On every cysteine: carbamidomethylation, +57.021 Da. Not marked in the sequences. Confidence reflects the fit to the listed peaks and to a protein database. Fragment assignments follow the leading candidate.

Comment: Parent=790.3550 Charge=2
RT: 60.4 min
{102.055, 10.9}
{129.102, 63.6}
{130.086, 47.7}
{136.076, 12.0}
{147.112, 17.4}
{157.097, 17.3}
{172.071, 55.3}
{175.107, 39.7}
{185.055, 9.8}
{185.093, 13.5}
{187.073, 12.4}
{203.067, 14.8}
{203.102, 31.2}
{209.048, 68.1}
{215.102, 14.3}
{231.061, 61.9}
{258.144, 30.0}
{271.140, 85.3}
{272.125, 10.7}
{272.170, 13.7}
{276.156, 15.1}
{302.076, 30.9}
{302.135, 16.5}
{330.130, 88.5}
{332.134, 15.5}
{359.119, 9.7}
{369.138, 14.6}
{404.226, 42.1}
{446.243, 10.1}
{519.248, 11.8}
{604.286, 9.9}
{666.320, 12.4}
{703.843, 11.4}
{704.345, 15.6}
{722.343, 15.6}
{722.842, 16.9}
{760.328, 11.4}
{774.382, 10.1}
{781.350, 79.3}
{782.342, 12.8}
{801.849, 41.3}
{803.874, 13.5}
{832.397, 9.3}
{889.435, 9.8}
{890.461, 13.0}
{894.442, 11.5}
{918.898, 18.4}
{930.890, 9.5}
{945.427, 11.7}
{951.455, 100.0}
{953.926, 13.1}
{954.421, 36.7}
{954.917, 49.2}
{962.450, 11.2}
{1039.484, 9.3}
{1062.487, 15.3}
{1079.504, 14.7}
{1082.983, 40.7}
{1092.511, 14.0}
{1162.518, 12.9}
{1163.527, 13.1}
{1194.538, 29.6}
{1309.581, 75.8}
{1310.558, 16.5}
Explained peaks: [(172.071, "b2"), (271.140, "b3"), (272.125, "internal-GVD"), (330.130, "internal-VDD"), (359.119, "internal-DDQ"), (369.138, "b4-NH3"), (404.226, "y4"), (519.248, "y5"), (666.320, "y6"), (781.350, "y7"), (782.342, "b8-NH3"), (894.442, "y8"), (951.455, "y9"), (1062.487, "y10-NH3"), (1079.504, "y10"), (1194.538, "y11"), (1309.581, "y12")]
Possible sequences:
1) NGVDDQGIN[+0.9840]FDTGAR: high, 99%
Molecular formula: C64H98N20O27
Theoretical neutral mass: 1578.6910 Da
Error: +2.8 ppm
Intensity explained: 40%
Backbone bonds with an ion: 10 of 14
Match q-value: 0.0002
Precursor neutral mass: 1578.695 Da
Residues the ladder does not order: N1-G2, T12-R15

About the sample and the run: Sample from Arabidopsis thaliana. The protease used was trypsin. Recorded with HCD fragmentation (instrument: Q Exactive HF).